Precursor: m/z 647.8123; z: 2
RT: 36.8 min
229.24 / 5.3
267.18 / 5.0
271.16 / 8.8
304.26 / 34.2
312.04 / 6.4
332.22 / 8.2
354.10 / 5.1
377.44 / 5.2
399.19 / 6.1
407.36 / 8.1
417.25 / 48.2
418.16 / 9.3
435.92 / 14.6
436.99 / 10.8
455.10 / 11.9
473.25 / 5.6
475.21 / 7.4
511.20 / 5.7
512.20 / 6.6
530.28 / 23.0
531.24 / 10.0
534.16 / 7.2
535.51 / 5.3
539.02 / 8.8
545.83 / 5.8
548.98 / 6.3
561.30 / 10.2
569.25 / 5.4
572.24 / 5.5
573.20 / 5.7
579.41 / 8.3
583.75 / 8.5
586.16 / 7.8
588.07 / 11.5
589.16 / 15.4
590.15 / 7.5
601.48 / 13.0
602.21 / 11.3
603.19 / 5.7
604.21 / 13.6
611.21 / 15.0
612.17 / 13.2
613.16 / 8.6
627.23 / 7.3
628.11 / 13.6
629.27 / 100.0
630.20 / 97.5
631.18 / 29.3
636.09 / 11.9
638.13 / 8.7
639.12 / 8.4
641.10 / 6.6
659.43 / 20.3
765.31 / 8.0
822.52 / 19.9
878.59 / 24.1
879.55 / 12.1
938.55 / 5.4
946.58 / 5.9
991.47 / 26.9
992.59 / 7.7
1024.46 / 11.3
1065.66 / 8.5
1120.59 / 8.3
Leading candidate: (+27.99)-LESDYEILER - fairly confident, 90%
PTMs: formylation on the N-terminus
Elemental formula: C56H87N13O22
Protein: Isoleucine--tRNA ligase, cytoplasmic (IARS1, P41252)
Protein positions: 269-278
Organism: Homo sapiens
Stretches of unproven order: L1-E2, S3-D4
Peak assignments: b2 271.16, y2 304.26, y3-H2O 399.19, y3 417.25, y3 M+1 418.16, b4-H2O 455.10, b4 473.25, y4-H2O 512.20, y4 530.28, y4 M+1 531.24, b5 636.09, y5 659.43, b6 765.31, y6 822.52, b8 991.47, b8 M+1 992.59, y8 1024.46, b9 1120.59

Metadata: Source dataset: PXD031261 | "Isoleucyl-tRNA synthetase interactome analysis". Sample species: Homo sapiens. Sample conditions: strain: HEK293T; material: cells; extract: anti-Flag affinity purification eluate, in-gel tryptic digest. The digestion used trypsin. Spectra from Orbitrap Fusion Lumos, fragmentation method CID. Fragments were measured at unit resolution, so match them within 0.5 m/z.